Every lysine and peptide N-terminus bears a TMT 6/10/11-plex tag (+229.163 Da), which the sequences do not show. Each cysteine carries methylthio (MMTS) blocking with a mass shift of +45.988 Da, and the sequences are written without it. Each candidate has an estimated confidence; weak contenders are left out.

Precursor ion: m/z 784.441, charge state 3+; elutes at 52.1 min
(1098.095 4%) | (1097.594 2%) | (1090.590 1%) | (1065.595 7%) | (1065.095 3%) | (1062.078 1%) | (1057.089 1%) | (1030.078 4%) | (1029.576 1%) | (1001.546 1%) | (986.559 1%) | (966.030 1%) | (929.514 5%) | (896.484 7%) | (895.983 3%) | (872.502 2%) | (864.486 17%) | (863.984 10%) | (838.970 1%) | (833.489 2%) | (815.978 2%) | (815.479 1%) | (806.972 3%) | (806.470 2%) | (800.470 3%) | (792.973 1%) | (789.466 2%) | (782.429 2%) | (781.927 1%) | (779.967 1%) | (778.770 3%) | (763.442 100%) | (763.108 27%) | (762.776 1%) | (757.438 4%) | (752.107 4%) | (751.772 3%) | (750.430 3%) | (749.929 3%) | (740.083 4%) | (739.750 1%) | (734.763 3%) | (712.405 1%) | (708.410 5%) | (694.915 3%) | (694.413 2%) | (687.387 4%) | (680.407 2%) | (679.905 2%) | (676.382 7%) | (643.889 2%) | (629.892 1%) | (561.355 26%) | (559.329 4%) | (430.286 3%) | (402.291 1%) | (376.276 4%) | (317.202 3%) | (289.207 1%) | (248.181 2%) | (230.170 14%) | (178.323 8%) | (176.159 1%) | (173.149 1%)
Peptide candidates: {"SIEQLEKEM[+15.9949]LN[+0.9840]GQK": 0.99}
Explained intensity: 36%
Bond coverage: 12 of 13
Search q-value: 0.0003
Protein: Glycerol-3-phosphate dehydrogenase [NAD(+)], cytoplasmic (Gpd1, P13707)
Organism: Mus musculus
Ion assignments: cleaved tag 230.170; a(1) 289.207; b(1) 317.202; y(1) 376.276; a(2) 402.291; b(2) 430.286; b(3) 559.329; y(3) 561.355; b(7)++ 643.889; y(4) 676.382; b(4) 687.387; b(8)++ 708.410; prec-CH4SO+++ 763.108; prec-NH3+++ 778.770; b(9)++ 781.927; b(9)++ isotope 782.429; y(5) 789.466; b(5) 800.470; y(6)-CH4SO 872.502; b(11)++ 895.983; b(6) 929.514; y(7)-CH4SO 1001.546

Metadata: The sample derives from Mus musculus. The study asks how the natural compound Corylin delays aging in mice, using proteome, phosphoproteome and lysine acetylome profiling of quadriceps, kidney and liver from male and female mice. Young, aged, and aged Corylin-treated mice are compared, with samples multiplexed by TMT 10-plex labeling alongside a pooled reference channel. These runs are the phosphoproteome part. The sample: strain: C57BL/6J; material: quadriceps muscle; extract: TiO2 phosphopeptide enrichment (acetyl-lysine flow-through); sex: male; mixed groups: young, aged, aged + Corylin, pooled reference. Proteins were digested with trypsin. The instrument in this experiment was Orbitrap Fusion Lumos.